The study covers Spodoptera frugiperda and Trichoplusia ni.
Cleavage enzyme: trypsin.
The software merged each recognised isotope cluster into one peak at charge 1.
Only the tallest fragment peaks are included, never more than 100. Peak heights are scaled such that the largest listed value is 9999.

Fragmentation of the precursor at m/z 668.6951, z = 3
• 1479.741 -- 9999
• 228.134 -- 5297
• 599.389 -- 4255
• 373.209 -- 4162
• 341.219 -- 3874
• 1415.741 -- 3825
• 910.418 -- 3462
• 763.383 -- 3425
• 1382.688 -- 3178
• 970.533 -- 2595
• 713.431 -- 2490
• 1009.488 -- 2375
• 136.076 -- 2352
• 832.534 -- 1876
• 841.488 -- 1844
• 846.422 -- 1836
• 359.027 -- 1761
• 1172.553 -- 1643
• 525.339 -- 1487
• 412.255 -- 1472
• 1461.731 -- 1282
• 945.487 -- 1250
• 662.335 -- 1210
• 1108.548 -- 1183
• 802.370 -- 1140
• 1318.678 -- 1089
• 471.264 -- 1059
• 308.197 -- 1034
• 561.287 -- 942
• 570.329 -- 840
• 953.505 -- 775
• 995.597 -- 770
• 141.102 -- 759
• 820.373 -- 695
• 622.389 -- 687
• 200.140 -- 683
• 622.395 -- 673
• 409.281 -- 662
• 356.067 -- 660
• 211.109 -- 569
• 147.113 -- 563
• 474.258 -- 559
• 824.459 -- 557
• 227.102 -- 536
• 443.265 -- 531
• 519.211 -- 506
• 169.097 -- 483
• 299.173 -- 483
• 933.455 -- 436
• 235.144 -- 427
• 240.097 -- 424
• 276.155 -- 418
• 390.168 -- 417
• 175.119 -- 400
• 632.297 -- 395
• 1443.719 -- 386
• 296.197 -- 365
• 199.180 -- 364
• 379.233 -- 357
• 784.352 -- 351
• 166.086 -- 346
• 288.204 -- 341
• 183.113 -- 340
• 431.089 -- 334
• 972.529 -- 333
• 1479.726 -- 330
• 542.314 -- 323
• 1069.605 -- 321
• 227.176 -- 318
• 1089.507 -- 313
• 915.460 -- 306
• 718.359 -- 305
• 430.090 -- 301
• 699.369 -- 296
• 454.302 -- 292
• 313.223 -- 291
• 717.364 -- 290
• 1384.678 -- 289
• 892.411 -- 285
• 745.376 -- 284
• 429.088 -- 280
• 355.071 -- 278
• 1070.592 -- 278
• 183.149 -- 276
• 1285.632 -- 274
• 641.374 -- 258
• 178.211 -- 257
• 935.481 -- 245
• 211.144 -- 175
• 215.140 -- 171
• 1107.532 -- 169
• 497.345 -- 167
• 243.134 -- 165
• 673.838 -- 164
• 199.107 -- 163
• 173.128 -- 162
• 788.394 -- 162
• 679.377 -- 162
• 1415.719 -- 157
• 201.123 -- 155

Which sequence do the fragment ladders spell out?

Given a precursor m/z of 668.6951 and a charge of 3+, the neutral mass equals 2003.063 Da.

From a start of water plus a proton (19.018), the y ions read from the C-terminal end:
y1 147.113: +128.095 = K
y2 276.155: +129.042 = E
y3 373.209: +97.054 = P
y4 474.258: +101.049 = T
y5 561.287: +87.029 = S
y6 662.335: +101.048 = T
y7 763.383: +101.048 = T
y8 910.418: +147.035 = M(+15.99)
y9 1009.488: +99.070 = V
y10 1172.553: +163.065 = Y
y11 1285.632: +113.079 = L/I
y12 1382.688: +97.056 = P
y13 1479.741: +97.053 = P
Subtract the last y ion from the whole peptide (MH+): 524.33 = a stretch that the mass alone does not identify

Stepping through the b ions from the N-terminus, beginning from a proton (1.007):
b2 228.134: +227.127 = a gap that could be A + R, or L/I + N, or Q + V
b3 341.219: +113.085 = L/I
b4 454.302: +113.083 = L/I
b5 525.339: +71.037 = A
b6 622.395: +97.056 = P
b8 832.534: +210.139 = a gap that could be L/I + P
b9 995.597: +163.063 = Y

Result: <gap 227.127>LLAPPLYVM(ox)TTSTPEK, incomplete where a mass is shown. I and L are not distinguished.

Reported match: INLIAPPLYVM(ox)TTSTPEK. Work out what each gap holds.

227.127 Da is IN, whose residues add up to 227.127.
Calculated mass 2003.065 Da; observed 2003.063 Da.

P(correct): 0.99
Peak identities:
| m/z | ion |
|---|---|
| 136.076 | immonium Y |
| 141.102 | internal AP-28 |
| 147.113 | y1 |
| 169.097 | internal AP |
| 183.149 | internal PL-28 |
| 199.107 | internal TP |
| 199.180 | internal LI-28 |
| 200.140 | a2 |
| 211.109 | b2-17 |
| 211.144 | internal PL |
| 227.102 | internal PE |
| 227.176 | internal LI |
| 228.134 | b2 |
| 276.155 | y2 |
| 308.197 | internal PPL |
| 313.223 | a3 |
| 341.219 | b3 |
| 373.209 | y3 |
| 379.233 | internal IAPP |
| 412.255 | internal NLIA |
| 454.302 | b4 |
| 471.264 | internal PPLY |
| 474.258 | y4 |
| 497.345 | a5 |
| 525.339 | b5 |
| 561.287 | y5 |
| 570.329 | internal PPLYV |
| 622.395 | b6 |
| 662.335 | y6 |
| 717.364 | internal PPLYVM(ox) |
| 745.376 | y7-18 |
| 763.383 | y7 |
| 832.534 | b8 |
| 846.422 | y8-64 |
| 892.411 | y8-18 |
| 910.418 | y8 |
| 945.487 | y9-64 |
| 995.597 | b9 |
| 1009.488 | y9 |
| 1108.548 | y10-64 |
| 1172.553 | y10 |
| 1285.632 | y11 |
| 1382.688 | y12 |
| 1415.741 | y13-64 |
| 1461.731 | y13-18 |
| 1479.741 | y13 |